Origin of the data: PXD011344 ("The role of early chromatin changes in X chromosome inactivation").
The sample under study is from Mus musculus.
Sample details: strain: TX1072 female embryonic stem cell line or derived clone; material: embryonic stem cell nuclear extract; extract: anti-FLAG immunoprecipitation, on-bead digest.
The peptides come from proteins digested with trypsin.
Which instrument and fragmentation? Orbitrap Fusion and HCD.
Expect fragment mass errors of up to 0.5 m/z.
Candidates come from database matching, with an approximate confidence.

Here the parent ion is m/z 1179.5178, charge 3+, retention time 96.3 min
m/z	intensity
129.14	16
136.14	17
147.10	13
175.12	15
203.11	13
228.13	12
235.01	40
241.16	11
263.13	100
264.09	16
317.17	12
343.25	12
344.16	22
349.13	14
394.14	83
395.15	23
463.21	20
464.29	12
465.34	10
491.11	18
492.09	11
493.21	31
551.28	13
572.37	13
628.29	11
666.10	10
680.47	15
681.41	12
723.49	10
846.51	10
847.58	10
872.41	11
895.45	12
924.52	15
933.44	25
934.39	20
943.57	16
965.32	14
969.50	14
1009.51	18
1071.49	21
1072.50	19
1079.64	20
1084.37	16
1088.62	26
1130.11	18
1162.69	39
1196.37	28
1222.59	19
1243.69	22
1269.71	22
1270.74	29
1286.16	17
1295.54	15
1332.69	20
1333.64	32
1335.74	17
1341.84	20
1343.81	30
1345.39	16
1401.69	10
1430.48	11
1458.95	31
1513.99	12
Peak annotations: y1 147.10; y3 317.17; y4 464.29; y5 551.28; y6 680.47; y8 924.52; y9 1071.49; y12 1332.69; y22 2+ 1162.69; y24 2+ 1270.74; y25 2+ 1343.81; y26 2+ 1401.69; y27 2+ 1430.48; y28 2+ 1458.95; b2 263.13; b3 394.14; b4 493.21; b10 1084.37; b19 2+ 965.32; y1-H2O 129.14; b11-NH3 1196.37; a2 235.01; imm Y 136.14; b3 isotope 395.15
Proposed sequence: DFMVQGGDFSEGN[+0.9840]GRGGESIYGGFFEDESFAVK
Certainty: tentative, 55%
Could also be: DFMVQGGDFSEGNGRGGESIYGGFFEDESFAVK with an M+1 precursor [doubtful, 5%]
Observed mass: 3535.532 Da